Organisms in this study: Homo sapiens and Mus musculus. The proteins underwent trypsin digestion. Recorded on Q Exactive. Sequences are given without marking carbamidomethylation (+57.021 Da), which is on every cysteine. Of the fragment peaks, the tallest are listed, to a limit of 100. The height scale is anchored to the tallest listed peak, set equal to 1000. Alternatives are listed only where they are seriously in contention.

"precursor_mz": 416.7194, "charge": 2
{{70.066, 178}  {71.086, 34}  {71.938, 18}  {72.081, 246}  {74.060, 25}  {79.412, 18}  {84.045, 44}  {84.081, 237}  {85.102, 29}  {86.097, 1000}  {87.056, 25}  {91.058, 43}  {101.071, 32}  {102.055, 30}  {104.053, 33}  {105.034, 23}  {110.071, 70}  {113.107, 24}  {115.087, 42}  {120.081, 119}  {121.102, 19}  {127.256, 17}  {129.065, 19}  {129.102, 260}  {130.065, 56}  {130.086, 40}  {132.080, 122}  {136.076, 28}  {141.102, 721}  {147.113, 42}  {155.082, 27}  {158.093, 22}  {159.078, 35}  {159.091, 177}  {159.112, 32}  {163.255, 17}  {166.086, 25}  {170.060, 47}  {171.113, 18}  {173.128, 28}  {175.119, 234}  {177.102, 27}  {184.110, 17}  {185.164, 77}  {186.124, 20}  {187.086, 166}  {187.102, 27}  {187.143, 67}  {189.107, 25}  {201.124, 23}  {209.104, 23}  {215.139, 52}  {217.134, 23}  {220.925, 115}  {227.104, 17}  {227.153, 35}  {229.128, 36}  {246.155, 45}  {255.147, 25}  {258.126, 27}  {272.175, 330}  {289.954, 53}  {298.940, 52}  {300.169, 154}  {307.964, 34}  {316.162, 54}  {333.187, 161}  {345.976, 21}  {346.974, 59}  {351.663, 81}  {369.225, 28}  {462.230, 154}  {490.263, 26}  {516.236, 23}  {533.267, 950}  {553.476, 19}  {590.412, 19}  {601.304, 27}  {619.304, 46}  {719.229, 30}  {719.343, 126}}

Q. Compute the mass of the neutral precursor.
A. Result 831.424 Da; calc: (m/z − 1.00728) × 2.

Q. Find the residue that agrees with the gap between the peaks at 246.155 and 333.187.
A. Peak-to-peak difference 87.032; matches serine (S), residue mass 87.032.

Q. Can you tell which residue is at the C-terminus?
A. Arginine (R)

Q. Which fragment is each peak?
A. 84.045 imm. E-H2O | 86.097 imm. L/I | 102.055 imm. E | 158.093 y(1)-NH3 | 159.078 internal SA | 159.091 imm. W | 175.119 y(1) | 229.128 y(2)-NH3 | 246.155 y(2) | 258.126 internal WA | 272.175 a(2) | 300.169 b(2) | 316.162 y(3)-NH3 | 333.187 y(3) | 351.663 y(6)-NH3++ | 462.230 y(4) | 516.236 y(5)-NH3 | 533.267 y(5) | 719.343 y(6)

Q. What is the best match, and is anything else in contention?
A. LWAESAR
Match confidence: confident, 98%

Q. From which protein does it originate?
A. Retinol dehydrogenase 13 (RDH13, Q8NBN7, Homo sapiens), residues 309 to 315.

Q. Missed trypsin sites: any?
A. None.